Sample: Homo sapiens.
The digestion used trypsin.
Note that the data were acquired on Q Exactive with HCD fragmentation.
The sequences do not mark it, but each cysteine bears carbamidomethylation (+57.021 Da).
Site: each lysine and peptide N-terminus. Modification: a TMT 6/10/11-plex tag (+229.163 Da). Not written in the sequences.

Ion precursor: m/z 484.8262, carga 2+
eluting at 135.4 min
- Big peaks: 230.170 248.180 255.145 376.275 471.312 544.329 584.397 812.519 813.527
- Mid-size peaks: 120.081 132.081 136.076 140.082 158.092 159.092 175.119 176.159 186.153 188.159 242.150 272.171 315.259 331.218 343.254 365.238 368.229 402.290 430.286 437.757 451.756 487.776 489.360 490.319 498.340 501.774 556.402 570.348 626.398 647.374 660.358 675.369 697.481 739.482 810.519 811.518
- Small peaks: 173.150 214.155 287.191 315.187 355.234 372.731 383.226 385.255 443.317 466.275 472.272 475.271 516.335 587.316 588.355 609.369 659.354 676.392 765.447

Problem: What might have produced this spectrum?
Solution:
  LGALLPR (95%)

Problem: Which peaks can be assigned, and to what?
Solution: tag ion at 230.170; b3+ at 471.312; b4+ at 584.397; y2-NH3+ at 255.145; y1+ at 175.119; b5+ at 697.481; a4+ at 556.402; b1+ at 343.254; y2+ at 272.171; a1+ at 315.259; y1-NH3+ at 158.092; y6+ at 626.398; GAL internal at 242.150; y4+ at 498.340; y3-NH3+ at 368.229; y6-NH3+ at 609.369; y3+ at 385.255; a3+ at 443.317; GALL internal at 355.234

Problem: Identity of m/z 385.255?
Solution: The peak at m/z 385.255 is assigned to y3+, which represents the last 3 residues (LPR), charge 1+.